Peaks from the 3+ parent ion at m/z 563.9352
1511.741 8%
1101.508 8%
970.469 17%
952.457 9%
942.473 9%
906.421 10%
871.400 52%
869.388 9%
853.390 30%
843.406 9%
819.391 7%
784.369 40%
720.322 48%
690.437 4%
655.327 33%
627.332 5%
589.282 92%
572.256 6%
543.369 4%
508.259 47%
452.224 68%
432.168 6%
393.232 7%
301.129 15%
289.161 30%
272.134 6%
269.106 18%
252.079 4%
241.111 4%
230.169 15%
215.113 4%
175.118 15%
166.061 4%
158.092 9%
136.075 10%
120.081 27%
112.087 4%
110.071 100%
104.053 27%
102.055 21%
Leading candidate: (tmt)-YDFESVMHYGGR - very high
PTMs: a TMT 6/10/11-plex tag on the N-terminus | Mass error: +1.1 ppm | Protein: Metalloendopeptidase (NEMVEDRAFT_v1g124608, A7SNB7) | Taxon: Nematostella vectensis | Measured neutral mass: 1688.784 Da | Peptide ends: one end was not made by the enzyme
Assigned peaks: 102.055 immonium E, 104.053 immonium M, 110.071 immonium H, 112.087 immonium R-17, 120.081 immonium F, 136.075 immonium Y, 158.092 y1-17, 175.118 y1, 215.113 y2-17, 230.169 cleaved tag, 241.111 int. MH-28, 269.106 int. MH, 272.134 y3-17, 289.161 y3, 301.129 int. HY, 393.232 b1, 432.168 int. MHY, 452.224 y4, 508.259 b2, 572.256 y5-17, 589.282 y5, 627.332 a3, 655.327 b3, 720.322 y6, 784.369 b4, 819.391 y7, 843.406 a5, 853.390 b5-18, 871.400 b5, 906.421 y8, 942.473 a6, 952.457 b6-18, 970.469 b6, 1101.508 b7

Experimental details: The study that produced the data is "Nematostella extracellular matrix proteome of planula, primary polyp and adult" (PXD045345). The material is from Nematostella vectensis. Proteins were subjected to digestion with trypsin. The instrument used was Q Exactive.